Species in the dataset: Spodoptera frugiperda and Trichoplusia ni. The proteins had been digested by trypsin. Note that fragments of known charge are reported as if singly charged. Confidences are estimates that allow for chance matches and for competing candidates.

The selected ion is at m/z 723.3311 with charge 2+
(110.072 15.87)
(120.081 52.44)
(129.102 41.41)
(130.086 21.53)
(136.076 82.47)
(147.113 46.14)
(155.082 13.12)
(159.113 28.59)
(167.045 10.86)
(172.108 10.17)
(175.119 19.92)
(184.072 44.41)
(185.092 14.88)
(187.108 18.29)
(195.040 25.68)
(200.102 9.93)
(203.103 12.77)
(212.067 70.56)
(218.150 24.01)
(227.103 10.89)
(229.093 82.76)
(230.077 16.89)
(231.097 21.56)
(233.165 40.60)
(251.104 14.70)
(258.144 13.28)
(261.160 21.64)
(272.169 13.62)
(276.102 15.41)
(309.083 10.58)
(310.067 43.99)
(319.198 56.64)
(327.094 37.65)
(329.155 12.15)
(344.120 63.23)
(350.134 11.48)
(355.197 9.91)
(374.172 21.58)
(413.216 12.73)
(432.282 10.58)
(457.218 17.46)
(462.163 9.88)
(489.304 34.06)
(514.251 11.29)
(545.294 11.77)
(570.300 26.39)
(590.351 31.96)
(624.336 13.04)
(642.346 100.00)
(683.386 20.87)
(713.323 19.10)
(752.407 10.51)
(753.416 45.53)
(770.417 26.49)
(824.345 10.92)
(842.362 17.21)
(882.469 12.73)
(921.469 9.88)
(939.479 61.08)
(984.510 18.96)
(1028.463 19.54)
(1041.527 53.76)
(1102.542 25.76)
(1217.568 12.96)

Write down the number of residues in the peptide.
13 residues in total.

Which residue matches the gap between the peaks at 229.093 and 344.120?
Gap 115.027: aspartate (D), residue mass 115.027.

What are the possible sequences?
NNDYGEYTGLTAK
Certainty: almost certain, 99%
Close rivals: none

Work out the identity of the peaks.
229.093 = b2, 136.076 = imm. Y, 212.067 = b2-17, 344.120 = b3, 939.479 = y9, 319.198 = y3, 147.113 = y1, 753.416 = y7, 129.102 = y1-18, 327.094 = b3-17, 489.304 = y5, 590.351 = y6, 1102.542 = y10, 218.150 = y2, 130.086 = y1-17, 230.077 = int(ND), 1217.568 = y11, 350.134 = int(YGE), 432.282 = y4, 921.469 = y9-18

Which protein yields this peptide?
RNA-binding protein 28 isoform X1 (LOC118271412, A0A9R0DQS5, Spodoptera frugiperda), residues 705 to 717 (other genes whose proteins hold it: 1).